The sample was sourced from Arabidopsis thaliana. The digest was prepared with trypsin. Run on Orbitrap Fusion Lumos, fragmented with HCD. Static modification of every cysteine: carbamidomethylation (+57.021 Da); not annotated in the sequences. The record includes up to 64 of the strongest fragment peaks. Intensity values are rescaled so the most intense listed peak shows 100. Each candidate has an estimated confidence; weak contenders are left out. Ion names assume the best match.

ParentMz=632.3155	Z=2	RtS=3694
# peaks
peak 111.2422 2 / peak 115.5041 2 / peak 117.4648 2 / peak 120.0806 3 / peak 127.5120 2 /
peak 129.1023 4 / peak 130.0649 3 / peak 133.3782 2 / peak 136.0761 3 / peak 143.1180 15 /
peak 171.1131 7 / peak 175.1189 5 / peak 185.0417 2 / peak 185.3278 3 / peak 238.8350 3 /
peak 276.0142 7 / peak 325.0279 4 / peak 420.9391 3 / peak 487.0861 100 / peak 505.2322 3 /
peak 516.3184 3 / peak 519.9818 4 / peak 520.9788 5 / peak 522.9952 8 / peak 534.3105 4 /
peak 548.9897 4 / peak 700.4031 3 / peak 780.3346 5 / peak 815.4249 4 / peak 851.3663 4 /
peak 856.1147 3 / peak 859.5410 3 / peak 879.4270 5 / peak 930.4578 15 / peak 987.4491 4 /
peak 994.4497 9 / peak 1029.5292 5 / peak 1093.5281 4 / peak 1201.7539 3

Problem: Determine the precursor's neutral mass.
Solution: Applying (m/z − 1.00728) × 2 yields 1262.616 Da.

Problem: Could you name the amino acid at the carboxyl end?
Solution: Arginine, written R.

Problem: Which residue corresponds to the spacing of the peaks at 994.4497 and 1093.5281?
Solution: Gap: 99.0784 | Match: valine (V) | Residue mass: 99.0684

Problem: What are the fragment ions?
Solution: y1 175.1189 | y4 534.3105 | y7 879.4270 | y8 994.4497 | y9 1093.5281 | b2 171.1131 | y6-CH4SO 700.4031 | y7-CH4SO 815.4249 | y8-CH4SO 930.4578 | y9-CH4SO 1029.5292 | a2 143.1180

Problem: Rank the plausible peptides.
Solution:
- GIVDDTELVM[+15.9949]R - near certain

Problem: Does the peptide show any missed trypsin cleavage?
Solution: Count: 0.